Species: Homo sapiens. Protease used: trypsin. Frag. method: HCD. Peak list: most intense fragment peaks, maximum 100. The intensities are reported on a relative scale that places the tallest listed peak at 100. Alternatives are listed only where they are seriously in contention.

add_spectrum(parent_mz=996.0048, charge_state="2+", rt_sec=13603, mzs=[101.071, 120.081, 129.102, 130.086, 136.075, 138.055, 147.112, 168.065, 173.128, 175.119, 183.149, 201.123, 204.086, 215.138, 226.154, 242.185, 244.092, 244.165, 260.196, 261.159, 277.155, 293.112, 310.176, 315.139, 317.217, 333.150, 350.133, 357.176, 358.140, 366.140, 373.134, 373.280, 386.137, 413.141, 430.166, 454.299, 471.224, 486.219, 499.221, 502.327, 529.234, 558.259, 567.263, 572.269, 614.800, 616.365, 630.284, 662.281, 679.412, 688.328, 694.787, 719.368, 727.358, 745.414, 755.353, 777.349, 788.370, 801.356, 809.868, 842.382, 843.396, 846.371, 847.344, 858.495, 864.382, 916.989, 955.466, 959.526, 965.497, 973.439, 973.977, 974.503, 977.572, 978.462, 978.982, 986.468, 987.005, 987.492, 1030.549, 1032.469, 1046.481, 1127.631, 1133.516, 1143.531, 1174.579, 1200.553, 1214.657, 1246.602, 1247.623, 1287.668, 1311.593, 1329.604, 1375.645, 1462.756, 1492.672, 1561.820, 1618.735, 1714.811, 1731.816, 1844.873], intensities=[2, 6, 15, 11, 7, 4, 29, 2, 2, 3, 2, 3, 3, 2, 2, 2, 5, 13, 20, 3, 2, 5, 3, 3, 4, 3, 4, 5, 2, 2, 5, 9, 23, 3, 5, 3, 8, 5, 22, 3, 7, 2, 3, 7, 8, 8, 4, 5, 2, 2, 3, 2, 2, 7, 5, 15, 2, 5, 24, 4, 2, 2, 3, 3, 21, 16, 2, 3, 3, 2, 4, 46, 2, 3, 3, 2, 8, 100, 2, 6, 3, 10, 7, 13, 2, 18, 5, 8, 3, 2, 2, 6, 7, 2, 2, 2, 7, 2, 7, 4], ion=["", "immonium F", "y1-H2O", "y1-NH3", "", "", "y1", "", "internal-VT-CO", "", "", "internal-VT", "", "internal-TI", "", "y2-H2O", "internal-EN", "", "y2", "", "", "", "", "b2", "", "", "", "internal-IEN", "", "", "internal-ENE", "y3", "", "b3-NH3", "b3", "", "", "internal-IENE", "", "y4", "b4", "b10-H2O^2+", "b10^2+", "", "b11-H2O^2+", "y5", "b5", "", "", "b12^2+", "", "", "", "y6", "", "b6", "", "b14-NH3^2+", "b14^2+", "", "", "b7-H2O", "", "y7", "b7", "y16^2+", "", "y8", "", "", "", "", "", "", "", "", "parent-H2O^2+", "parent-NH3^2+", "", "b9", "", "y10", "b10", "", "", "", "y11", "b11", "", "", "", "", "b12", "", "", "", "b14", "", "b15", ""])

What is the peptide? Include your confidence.
[Carbamyl]-DRDVTFSPATIENELIK (confident)

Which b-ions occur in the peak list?
b2, b3, b4, b5, b6, b7, b9, b10, b11, b12, b14 and b15.